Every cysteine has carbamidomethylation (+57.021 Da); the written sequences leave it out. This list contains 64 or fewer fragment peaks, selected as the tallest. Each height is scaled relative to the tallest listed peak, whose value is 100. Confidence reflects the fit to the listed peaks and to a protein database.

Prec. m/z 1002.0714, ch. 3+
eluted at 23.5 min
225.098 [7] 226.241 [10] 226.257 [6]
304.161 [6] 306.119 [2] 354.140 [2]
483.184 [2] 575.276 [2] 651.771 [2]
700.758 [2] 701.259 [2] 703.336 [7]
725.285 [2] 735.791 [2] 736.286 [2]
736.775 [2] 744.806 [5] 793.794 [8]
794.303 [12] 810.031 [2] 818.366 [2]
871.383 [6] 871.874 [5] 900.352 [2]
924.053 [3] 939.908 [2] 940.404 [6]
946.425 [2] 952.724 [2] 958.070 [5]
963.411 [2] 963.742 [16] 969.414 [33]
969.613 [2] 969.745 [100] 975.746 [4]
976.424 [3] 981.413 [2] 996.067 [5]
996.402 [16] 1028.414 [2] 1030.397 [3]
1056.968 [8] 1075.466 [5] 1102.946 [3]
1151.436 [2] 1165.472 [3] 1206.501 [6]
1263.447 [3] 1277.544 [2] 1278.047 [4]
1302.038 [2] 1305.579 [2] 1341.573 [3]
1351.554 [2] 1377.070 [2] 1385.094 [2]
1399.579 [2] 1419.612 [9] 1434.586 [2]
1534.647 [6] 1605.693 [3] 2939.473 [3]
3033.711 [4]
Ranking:
1. HSEENQS(+79.97)PHHHANNVMEQDQAAEER (secure)
Modified residues: phosphorylation on S7; Molecular formula: C116H175N42O49PS; Intensity explained: 68%; Backbone bonds with an ion: 18 of 24; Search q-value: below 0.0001; Precursor neutral mass: 3003.192 Da
Peak assignments:
225.098 [7][b(2)] 226.241 [10][?] 226.257 [6][?]
304.161 [6][y(2)] 306.119 [2][?] 354.140 [2][b(3)]
483.184 [2][b(4)] 575.276 [2][y(5)] 651.771 [2][b(11)-H3PO4 2+]
700.758 [2][b(11) 2+] 701.259 [2][b(11) 2+ iso1] 703.336 [7][y(6)]
725.285 [2][b(6)] 735.791 [2][?] 736.286 [2][b(12) 2+]
736.775 [2][?] 744.806 [5][?] 793.794 [8][?]
794.303 [12][b(7)-H3PO4] 810.031 [2][?] 818.366 [2][y(7)]
871.383 [6][y(15) 2+] 871.874 [5][?] 900.352 [2][?]
924.053 [3][?] 939.908 [2][y(16) 2+] 940.404 [6][?]
946.425 [2][y(8)] 952.724 [2][?] 958.070 [5][?]
963.411 [2][?] 963.742 [16][?] 969.414 [33][precursor-H3PO4 3+]
969.613 [2][?] 969.745 [100][precursor-H3PO4 3+ iso1] 975.746 [4][?]
976.424 [3][?] 981.413 [2][?] 996.067 [5][precursor-H2O 3+]
996.402 [16][precursor-NH3 3+] 1028.414 [2][b(9)-H3PO4] 1030.397 [3][?]
1056.968 [8][y(18) 2+] 1075.466 [5][y(9)] 1102.946 [3][?]
1151.436 [2][b(19) 2+] 1165.472 [3][b(10)-H3PO4] 1206.501 [6][y(10)]
1263.447 [3][b(10)] 1277.544 [2][?] 1278.047 [4][?]
1302.038 [2][b(23)-H3PO4 2+] 1305.579 [2][y(11)] 1341.573 [3][y(23)-H3PO4 2+]
1351.554 [2][?] 1377.070 [2][?] 1385.094 [2][y(24)-H3PO4 2+]
1399.579 [2][?] 1419.612 [9][y(12)] 1434.586 [2][?]
1534.647 [6][?] 1605.693 [3][?] 2939.473 [3][?]
3033.711 [4][?]

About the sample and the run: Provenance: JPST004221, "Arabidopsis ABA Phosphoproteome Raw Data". organism=Arabidopsis thaliana. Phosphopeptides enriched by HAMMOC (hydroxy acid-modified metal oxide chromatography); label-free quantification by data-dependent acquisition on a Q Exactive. Recorded for this sample: strain: Col-0; genotype: wild type; material: root; treatment: abscisic acid (ABA); dose: 50 µM; time: 0 min; extract: phosphopeptide enrichment (HAMMOC). The digest was prepared with trypsin. MS instrument: Q Exactive | fragmentation: HCD.